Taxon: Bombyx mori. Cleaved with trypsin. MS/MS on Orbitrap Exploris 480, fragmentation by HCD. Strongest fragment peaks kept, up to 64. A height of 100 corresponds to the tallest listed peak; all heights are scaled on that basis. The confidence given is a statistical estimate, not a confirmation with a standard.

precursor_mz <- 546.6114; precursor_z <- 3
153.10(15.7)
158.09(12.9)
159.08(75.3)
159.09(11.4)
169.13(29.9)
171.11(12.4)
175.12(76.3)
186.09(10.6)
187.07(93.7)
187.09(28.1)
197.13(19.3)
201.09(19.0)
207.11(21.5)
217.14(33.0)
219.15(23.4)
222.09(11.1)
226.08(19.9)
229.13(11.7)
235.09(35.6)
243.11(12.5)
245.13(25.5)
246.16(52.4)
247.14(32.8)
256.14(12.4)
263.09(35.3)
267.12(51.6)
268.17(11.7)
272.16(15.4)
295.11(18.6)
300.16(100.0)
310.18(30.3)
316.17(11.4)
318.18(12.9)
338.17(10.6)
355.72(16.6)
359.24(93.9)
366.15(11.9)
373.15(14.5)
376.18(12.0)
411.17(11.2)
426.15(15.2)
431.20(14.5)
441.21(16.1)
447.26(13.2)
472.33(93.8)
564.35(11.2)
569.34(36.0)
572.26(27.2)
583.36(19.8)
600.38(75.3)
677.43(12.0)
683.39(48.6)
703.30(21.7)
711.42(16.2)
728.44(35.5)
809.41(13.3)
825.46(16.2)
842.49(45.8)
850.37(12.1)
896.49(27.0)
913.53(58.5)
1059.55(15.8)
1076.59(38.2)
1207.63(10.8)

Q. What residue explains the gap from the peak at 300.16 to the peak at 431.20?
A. The difference is 131.04, which corresponds to methionine (M), residue mass 131.04.

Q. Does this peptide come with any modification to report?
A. No, none.

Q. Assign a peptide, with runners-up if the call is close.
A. GEIMMYANQQLLAR
Chance of being right: 0.99

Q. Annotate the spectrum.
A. y1-NH3 (158.09), a2 (159.08), y1 (175.12), int AN (186.09), b2 (187.07), int IM-CO (217.14), y2-NH3 (229.13), int NQ (243.11), int IM (245.13), y2 (246.16), int MM (263.09), int MY-CO (267.12), a3 (272.16), int MY (295.11), b3 (300.16), y3 (359.24), int MYA (366.15), int MMY (426.15), b4 (431.20), y4 (472.33), y5-NH3 (583.36), y5 (600.38), y6-NH3 (711.42), y6 (728.44), y7-NH3 (825.46), y7 (842.49), y8-NH3 (896.49), y8 (913.53), y9-NH3 (1059.55), y9 (1076.59), y10 (1207.63)

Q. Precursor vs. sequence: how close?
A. The calculated m/z comes out at 546.6095, for an error of +3.6 ppm.

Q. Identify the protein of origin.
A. Sex-specific storage-protein 1 (SP1, P09179), residues 265 to 278; number of other genes with the same peptide: 1.